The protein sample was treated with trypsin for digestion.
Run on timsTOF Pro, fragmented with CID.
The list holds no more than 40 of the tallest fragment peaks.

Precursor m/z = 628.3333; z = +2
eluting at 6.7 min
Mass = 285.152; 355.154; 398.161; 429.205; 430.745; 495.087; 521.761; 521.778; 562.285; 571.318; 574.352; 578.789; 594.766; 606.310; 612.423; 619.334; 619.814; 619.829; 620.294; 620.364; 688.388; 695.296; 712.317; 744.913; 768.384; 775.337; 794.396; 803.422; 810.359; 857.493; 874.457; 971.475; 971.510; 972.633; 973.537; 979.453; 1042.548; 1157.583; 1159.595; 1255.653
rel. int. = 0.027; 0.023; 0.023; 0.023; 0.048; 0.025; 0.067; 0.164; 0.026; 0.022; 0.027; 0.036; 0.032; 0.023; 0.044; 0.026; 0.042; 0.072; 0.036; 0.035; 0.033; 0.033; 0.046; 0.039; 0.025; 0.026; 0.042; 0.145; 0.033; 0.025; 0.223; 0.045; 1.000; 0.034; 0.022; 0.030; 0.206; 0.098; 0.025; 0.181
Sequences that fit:
1) VNAPADNTVNIK (confidence 0.99)
Modified residues: none; Elemental formula: C53H90N16O19; Theoretical neutral mass: 1254.6568 Da; Mass error: -3.8 ppm; Share of listed intensity explained: 67%; Cleavages seen: 6 of 11; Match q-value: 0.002; Observed mass: 1254.652 Da; Peptide ends: one end was not made by the enzyme; Order taken from the database: V1-N2, T8-K12
What each peak is:
y5+: 574.35
y6+: 688.39
y7+: 803.42
y8+: 874.46
y9+: 971.51
y10+: 1042.55
y10++: 521.78
b3+: 285.15
p-NH3++: 619.81
p+: 1255.65
internal PADN: 398.16
internal NTVN: 429.21